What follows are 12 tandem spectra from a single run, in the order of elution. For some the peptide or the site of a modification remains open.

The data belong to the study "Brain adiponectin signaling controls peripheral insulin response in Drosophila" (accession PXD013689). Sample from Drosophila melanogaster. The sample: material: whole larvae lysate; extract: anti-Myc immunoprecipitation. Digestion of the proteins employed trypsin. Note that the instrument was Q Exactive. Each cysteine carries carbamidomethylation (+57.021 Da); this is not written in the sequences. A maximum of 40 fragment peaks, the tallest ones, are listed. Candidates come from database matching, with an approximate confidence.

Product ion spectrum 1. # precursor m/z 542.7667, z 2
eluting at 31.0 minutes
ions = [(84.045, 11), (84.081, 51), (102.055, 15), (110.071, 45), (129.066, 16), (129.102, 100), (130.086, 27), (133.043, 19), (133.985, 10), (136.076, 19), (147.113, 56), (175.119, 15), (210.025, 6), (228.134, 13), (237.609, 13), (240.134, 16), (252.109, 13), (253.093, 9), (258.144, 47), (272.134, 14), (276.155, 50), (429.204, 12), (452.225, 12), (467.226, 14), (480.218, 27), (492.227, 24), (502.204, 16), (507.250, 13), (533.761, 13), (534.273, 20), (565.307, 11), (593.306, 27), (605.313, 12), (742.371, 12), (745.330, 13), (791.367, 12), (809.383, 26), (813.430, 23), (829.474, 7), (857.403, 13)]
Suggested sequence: LDHLNSEEK
Posterior probability: 0.65
Next best: none of these - 0.35
Explained peaks: {"84.05": "imm. E-H2O", "84.08": "imm. K-NH3", "102.06": "imm. E", "110.07": "imm. H", "129.10": "y1-H2O", "130.09": "y1-NH3", "147.11": "y1", "228.13": "internal LN", "240.13": "b4++", "253.09": "internal DH", "258.14": "y2-H2O", "276.16": "y2", "452.23": "internal HLNS", "480.22": "internal DHLN", "492.23": "y4", "533.76": "prec-H2O++", "565.31": "a5", "593.31": "b5", "791.37": "b7-H2O", "809.38": "b7"}

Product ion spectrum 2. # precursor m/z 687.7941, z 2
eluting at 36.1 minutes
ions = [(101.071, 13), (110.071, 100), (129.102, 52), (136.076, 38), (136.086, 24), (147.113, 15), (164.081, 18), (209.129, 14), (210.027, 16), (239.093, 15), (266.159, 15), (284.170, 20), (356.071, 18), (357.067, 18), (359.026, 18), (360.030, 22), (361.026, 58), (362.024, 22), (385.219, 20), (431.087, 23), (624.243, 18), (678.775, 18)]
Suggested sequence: no reliable match

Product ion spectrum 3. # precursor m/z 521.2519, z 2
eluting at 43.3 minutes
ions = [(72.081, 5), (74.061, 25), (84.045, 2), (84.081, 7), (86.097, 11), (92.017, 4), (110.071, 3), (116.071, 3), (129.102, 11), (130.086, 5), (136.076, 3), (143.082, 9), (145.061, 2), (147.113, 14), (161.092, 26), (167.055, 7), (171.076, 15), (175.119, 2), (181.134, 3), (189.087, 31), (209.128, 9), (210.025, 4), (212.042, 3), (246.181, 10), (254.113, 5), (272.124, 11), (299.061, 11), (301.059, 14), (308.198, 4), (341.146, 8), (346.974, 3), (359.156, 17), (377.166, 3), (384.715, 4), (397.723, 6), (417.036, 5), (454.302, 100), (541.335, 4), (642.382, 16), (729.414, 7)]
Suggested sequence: no confident match

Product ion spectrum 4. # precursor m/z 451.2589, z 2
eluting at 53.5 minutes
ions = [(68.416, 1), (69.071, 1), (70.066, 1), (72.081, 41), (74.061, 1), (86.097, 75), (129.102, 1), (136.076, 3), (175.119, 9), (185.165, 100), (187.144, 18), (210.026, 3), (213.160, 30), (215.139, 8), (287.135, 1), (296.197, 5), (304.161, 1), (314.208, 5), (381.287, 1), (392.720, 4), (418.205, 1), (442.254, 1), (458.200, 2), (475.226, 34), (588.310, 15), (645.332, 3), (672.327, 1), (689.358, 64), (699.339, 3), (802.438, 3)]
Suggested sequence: TLVIGNER
Posterior probability: 0.95
Next best: nothing close
Monoisotopic mass: 900.5029 Da
Bond coverage: 6 of 7
Species: Drosophila melanogaster
Order taken from the database: T1-L2
Explained peaks: {"72.08": "imm. V", "74.06": "a1", "86.10": "imm. L/I", "175.12": "y1", "185.17": "internal LV-CO", "187.14": "a2", "213.16": "internal LV", "215.14": "b2", "287.14": "y2-NH3", "296.20": "b3-H2O", "304.16": "y2", "314.21": "b3", "418.21": "y3", "442.25": "prec-H2O++", "458.20": "y4-NH3", "475.23": "y4", "588.31": "y5"}

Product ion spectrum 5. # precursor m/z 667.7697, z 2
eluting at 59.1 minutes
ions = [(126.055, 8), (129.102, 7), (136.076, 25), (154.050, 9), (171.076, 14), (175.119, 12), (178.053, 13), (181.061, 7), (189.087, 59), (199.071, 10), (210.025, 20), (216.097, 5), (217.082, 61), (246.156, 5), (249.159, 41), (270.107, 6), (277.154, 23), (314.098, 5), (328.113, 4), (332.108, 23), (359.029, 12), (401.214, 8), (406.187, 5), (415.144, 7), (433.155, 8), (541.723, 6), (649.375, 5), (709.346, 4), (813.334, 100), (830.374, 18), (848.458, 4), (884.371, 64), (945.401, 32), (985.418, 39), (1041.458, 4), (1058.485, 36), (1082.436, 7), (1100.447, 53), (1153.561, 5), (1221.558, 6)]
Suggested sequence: unknown

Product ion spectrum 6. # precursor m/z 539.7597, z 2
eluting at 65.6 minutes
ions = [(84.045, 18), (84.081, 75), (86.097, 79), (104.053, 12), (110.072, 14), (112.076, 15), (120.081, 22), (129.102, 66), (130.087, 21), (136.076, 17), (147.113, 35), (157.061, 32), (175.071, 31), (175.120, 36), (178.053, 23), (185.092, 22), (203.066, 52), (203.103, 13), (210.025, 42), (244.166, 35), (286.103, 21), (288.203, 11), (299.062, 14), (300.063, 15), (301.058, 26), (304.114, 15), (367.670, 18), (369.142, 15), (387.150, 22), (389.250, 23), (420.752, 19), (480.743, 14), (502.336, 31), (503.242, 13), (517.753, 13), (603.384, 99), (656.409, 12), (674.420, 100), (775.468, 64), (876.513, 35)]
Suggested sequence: unknown

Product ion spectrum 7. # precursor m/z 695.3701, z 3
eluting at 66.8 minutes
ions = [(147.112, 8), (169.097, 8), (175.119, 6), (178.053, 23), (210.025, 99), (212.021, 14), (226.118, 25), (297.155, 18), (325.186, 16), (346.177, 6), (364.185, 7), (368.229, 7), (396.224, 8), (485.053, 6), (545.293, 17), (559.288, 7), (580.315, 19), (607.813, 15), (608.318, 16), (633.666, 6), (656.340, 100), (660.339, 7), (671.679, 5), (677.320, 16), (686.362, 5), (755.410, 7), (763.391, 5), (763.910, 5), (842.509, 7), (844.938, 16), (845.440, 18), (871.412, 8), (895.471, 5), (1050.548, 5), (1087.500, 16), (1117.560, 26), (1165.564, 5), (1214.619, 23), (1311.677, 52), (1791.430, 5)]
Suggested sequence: unknown

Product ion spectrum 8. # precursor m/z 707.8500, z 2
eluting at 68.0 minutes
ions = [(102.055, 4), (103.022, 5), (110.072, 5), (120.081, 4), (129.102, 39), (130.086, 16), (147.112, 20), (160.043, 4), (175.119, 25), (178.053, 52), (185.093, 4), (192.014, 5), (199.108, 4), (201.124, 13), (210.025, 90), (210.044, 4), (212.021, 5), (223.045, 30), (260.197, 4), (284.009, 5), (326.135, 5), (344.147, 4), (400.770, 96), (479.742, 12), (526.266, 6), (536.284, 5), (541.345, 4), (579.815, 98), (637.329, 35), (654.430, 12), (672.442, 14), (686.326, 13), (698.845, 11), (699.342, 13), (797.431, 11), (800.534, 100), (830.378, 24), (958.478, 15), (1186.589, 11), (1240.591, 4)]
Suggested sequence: EVDIKYNQYSR
Posterior probability: 0.90
Next best: nothing close
Monoisotopic mass: 1413.6888 Da
Bond coverage: 5 of 10
Species: Drosophila melanogaster
Order taken from the database: E1-V2, Y6-S10
Explained peaks: {"102.06": "a1", "175.12": "y1", "201.12": "a2", "326.14": "b3-H2O", "344.15": "b3", "479.74": "y7++", "536.28": "y8++", "698.85": "prec-H2O++", "699.34": "prec-NH3++", "830.38": "y6", "958.48": "y7", "1186.59": "y9", "1240.59": "b10"}

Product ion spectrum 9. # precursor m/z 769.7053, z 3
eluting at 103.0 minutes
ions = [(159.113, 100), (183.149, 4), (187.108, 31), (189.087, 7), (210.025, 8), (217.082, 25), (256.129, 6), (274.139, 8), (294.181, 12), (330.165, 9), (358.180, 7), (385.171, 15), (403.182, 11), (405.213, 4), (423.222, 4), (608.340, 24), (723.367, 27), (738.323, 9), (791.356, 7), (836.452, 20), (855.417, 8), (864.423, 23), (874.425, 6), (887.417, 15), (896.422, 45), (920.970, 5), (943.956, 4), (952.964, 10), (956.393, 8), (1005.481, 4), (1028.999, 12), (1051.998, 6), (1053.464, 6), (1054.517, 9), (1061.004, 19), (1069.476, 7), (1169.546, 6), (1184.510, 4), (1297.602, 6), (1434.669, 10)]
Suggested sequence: no reliable match

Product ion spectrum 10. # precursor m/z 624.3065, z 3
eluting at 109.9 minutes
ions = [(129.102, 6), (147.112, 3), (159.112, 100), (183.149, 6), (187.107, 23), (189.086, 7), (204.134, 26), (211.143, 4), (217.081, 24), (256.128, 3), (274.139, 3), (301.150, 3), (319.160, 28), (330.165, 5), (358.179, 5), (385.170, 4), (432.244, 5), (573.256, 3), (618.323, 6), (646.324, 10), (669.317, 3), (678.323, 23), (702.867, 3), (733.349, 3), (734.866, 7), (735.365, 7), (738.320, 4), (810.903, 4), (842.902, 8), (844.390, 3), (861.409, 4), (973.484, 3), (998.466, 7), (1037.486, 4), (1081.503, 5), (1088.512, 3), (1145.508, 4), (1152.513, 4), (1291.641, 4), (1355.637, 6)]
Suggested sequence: no peptide assigned

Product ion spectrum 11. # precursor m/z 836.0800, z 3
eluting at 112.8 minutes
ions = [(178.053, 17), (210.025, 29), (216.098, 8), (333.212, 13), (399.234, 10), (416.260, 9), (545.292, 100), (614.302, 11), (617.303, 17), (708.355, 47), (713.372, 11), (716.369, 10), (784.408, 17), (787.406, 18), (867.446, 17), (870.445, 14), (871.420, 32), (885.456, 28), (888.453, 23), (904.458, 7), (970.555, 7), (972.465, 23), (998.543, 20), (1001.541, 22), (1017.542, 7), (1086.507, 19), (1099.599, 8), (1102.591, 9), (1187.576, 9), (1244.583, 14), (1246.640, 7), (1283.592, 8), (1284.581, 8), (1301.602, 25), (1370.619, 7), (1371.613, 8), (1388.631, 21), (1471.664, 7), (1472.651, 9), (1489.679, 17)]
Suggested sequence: unidentified

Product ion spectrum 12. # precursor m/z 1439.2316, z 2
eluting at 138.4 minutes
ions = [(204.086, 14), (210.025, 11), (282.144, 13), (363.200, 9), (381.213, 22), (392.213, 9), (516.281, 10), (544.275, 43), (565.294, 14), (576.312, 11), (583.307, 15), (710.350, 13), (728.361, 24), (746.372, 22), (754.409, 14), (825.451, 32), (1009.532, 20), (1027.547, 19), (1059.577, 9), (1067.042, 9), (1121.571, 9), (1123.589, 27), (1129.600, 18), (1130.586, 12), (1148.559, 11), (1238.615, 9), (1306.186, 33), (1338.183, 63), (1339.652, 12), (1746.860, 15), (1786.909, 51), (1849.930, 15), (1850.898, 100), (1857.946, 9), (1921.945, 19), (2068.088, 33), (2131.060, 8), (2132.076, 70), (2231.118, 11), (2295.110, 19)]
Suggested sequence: not identified